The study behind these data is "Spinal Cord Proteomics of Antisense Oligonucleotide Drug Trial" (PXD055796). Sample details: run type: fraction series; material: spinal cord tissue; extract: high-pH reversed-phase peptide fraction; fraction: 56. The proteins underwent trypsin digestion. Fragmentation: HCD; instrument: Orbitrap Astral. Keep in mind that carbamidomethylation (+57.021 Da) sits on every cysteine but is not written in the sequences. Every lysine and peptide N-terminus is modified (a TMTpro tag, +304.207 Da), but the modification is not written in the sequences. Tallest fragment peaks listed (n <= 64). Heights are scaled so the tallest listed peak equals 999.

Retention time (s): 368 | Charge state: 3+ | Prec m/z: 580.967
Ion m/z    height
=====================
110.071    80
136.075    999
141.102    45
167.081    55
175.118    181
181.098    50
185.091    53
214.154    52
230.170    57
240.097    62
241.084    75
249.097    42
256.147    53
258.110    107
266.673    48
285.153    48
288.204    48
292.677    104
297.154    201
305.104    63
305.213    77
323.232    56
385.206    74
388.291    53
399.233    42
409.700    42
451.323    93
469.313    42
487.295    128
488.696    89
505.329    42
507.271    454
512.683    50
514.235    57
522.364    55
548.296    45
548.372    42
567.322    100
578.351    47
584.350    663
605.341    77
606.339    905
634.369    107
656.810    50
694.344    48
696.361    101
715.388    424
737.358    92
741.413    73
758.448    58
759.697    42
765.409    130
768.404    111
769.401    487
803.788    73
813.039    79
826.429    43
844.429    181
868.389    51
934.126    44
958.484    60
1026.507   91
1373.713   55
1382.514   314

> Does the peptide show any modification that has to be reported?
No, none.

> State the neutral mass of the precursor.
Applying (m/z − 1.00728) × 3 yields 1739.879 Da.

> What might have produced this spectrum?
SDVYQEMPAQLR
Match confidence: 99%
Competing matches: -

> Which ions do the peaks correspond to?
  136.075 Y immonium
  175.118 y1
  288.204 y2
  292.677 y5 2+
  297.154 int. PAQ
  305.213 whole tag
  399.233 y3-NH3
  487.295 y4
  507.271 b2
  567.322 y5-NH3
  578.351 a3
  584.350 y5
  606.339 b3
  715.388 y6
  769.401 b4
  826.429 y7-H2O
  844.429 y7
  1026.507 b6

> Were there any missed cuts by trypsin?
Missed sites: 0.

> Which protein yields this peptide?
2-oxoisovalerate dehydrogenase subunit alpha, mitochondrial (BCKDHA, P12694), residues 410 to 421.

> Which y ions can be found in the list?
y1, y2, y4, y5, y6 and y7.

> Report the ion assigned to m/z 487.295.
The ion observed at m/z 487.295 is y4. It represents the last 4 residues (AQLR), charge 1+.